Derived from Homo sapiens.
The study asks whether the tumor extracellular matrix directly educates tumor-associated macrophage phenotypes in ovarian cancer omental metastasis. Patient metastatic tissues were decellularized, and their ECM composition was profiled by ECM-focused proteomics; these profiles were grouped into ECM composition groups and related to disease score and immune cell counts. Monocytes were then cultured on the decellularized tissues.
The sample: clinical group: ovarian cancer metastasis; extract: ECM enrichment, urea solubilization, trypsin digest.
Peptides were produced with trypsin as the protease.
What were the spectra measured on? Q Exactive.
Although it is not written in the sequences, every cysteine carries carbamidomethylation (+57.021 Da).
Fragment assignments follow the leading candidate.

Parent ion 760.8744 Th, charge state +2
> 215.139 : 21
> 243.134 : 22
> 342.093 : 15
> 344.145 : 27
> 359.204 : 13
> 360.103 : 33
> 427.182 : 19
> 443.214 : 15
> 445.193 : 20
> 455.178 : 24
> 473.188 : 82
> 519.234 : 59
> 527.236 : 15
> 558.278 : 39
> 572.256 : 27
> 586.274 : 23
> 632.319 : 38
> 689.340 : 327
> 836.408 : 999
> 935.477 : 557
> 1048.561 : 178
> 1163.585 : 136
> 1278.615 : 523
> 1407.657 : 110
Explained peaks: {"836.408": "y7", "935.477": "y8", "1278.615": "y11", "689.340": "y6", "1048.561": "y9", "1163.585": "y10", "1407.657": "y12", "473.188": "b4", "519.234": "y4", "558.278": "a5", "632.319": "y5", "360.103": "EDD internal", "344.145": "DDL internal", "455.178": "b4-H2O", "586.274": "b5", "243.134": "b2", "215.139": "a2", "445.193": "a4", "342.093": "EDD-H2O internal", "443.214": "DDLV internal", "359.204": "y3"}
Candidate: IEDDLVFGICSPR - 99%
Calculated mass: 1519.7341 Da
Precursor mass error: +0.1 ppm
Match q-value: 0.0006
Organism: Homo sapiens
Measured neutral mass: 1519.734 Da
Order not shown by the fragments: S11-R13